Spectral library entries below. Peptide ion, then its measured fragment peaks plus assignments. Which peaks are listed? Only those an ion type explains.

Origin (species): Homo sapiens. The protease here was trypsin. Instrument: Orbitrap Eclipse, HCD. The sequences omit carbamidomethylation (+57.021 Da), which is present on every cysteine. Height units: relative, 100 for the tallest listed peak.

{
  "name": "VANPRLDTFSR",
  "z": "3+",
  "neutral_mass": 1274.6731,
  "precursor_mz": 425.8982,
  "m_z": [120.081, 143.118, 158.093, 171.113, 175.118, 487.758, 496.272, 510.270, 544.292, 544.780, 553.293, 588.812, 738.375],
  "rel_int": [4, 16, 3, 13, 9, 14, 45, 15, 5, 14, 56, 100, 9],
  "ion": ["Imm-F", "a2+", "y1-NH3+", "b2+", "y1+", "y8-NH3++", "y8++", "y4+", "y9-H2O++", "y9-NH3++", "y9++", "y10++", "y6+"]
}
Certainty: 0.99